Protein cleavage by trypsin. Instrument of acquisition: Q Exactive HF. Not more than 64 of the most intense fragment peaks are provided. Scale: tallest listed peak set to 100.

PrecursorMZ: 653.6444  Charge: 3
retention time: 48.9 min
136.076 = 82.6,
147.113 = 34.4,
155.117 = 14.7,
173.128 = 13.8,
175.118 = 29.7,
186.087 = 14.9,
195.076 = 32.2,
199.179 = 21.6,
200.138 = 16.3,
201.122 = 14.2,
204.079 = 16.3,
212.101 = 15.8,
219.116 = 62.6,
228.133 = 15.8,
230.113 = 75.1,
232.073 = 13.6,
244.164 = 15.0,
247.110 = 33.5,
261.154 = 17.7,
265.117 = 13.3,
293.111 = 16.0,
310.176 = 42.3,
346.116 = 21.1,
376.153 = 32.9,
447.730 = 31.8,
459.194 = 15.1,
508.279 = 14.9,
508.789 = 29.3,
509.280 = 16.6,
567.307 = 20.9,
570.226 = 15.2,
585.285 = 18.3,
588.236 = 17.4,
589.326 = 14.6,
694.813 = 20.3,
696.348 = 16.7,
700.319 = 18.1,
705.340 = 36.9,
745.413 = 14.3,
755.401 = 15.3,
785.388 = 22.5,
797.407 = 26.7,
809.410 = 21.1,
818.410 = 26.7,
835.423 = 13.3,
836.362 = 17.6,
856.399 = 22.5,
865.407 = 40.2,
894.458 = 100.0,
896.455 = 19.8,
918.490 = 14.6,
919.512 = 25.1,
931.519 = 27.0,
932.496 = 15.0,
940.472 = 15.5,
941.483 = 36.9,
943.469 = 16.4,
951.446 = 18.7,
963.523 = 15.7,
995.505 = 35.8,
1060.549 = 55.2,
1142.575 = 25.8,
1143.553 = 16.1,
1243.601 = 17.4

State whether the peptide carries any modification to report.
No modifications to list.

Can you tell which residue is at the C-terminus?
K (lysine).

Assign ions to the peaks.
147.113 = y1, 310.176 = y2, 567.307 = y5, 696.348 = y6, 797.407 = y7, 894.458 = y8, 447.730 = y8^2+, 995.505 = y9, 1142.575 = y10, 1243.601 = y11, 865.407 = y15^2+, 230.113 = b2, 856.399 = y15-18^2+, 212.101 = b2-18, 585.285 = int. PTETGV, 136.076 = Y immonium

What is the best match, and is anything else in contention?
TQFDSHTFTPTETGVYK
Estimated confidence: 99%